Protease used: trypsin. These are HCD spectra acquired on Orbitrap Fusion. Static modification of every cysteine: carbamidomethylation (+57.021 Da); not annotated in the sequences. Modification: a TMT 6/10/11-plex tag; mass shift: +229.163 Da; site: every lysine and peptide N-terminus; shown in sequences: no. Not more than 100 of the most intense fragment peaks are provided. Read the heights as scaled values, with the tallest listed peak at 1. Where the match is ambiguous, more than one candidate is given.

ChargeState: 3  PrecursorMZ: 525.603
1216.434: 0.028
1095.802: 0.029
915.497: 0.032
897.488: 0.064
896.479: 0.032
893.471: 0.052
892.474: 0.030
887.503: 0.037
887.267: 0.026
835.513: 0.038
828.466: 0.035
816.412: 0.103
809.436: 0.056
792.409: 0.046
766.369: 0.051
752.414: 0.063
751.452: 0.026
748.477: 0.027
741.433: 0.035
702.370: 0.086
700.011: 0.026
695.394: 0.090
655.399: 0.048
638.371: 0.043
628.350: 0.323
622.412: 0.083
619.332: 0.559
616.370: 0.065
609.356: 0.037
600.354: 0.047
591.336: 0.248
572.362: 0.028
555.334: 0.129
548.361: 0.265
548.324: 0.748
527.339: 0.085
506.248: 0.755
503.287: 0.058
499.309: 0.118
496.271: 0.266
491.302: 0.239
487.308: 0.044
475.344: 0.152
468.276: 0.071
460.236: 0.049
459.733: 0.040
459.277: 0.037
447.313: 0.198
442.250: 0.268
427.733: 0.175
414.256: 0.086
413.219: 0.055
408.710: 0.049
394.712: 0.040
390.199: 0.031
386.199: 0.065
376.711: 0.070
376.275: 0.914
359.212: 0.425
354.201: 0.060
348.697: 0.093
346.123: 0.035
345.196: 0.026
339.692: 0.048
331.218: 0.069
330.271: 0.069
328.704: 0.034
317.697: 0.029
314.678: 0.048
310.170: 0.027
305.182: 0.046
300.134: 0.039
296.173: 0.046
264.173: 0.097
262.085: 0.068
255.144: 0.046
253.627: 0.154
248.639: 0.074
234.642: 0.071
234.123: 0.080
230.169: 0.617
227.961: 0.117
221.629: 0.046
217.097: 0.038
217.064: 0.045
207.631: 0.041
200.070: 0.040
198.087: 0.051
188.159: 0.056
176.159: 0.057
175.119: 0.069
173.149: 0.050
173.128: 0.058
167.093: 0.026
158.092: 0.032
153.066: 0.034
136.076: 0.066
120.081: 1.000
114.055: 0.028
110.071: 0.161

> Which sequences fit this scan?
EM[Oxidation]LM[Oxidation]NFGDK (confidence 0.99)

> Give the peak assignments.
* 376.275 = y1
* 491.302 = y2
* 548.324 = y3
* 695.394 = y4
* 809.436 = y5
* 359.212 = b1
* 506.248 = b2
* 619.332 = b3
* 766.369 = b4
* 792.409 = y5-NH3
* 892.474 = y6-CH4SO
* 442.250 = b2-CH4SO
* 555.334 = b3-CH4SO
* 702.370 = b4-CH4SO
* 816.412 = b5-CH4SO
* 331.218 = a1
* 591.336 = a3
* 262.085 = internal M[Oxidation]N
* 120.081 = imm. F
* 230.169 = intact tag

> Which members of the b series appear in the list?
b1, b2, b3 and b4.

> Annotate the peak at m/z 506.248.
The peak at m/z 506.248 is assigned to b2, which represents the first 2 residues (EM), charge 1+.